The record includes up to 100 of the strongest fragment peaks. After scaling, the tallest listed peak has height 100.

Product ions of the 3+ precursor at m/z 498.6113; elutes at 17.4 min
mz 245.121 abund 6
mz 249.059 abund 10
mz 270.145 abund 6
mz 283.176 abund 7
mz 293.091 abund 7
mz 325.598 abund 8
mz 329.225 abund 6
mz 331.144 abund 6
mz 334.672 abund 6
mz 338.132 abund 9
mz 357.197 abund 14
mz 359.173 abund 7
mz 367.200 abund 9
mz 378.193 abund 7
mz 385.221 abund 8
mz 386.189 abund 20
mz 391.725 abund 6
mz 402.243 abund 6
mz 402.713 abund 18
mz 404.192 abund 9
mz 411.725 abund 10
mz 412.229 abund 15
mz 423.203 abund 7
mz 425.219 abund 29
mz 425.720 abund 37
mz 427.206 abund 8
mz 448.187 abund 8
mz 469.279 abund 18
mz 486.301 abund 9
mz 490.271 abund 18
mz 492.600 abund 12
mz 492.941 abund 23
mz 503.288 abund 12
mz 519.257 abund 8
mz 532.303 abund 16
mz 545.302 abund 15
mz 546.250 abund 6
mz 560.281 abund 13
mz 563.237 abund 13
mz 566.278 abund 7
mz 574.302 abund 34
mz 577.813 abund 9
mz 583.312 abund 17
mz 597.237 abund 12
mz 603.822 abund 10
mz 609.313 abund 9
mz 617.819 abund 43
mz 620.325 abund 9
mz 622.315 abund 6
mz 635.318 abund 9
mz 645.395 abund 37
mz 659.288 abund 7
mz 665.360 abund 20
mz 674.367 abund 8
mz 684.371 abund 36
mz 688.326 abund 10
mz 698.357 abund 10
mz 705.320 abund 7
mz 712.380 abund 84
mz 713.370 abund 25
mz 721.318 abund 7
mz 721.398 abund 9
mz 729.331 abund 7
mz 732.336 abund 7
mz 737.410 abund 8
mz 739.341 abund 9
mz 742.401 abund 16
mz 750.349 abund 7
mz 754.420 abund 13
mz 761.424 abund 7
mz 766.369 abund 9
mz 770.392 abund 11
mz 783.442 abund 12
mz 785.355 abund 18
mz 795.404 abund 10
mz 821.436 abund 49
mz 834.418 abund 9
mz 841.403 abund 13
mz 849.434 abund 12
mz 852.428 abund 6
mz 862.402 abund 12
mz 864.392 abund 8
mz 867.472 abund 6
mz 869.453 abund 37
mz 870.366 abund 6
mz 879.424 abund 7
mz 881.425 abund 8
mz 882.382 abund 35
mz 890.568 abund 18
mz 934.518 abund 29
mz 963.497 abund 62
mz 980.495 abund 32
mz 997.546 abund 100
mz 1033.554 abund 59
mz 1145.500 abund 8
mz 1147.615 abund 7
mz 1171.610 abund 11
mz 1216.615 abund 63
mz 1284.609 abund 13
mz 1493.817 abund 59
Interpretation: NRVVNEHLANSLK (prob. 0.98)
Calculated mass: 1492.8110 Da
Error: +0.7 ppm
Explained intensity: 36%
Backbone bonds with an ion: 8 of 12
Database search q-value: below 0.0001
Stretches of unproven order: N1-V4, N5-E6
Peaks accounted for: y7^2 391.725, b7^2 425.219, b4 469.279, prec-H2O^3 492.600, prec-NH3^3 492.941, y5 532.303, b10^2 574.302, y11-NH3^2 603.822, b11-NH3^2 609.313, b11^2 617.819, y6 645.395, b12-H2O^2 665.360, b12^2 674.367, b6 712.380, a7 821.436, b7 849.434, b9 1033.554, b10 1147.615, b11-H2O 1216.615, prec 1493.817

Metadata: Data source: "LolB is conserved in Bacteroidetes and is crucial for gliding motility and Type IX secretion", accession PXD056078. Sample origin: Flavobacterium johnsoniae. Proteolysis: trypsin. Acquisition was done on timsTOF Pro.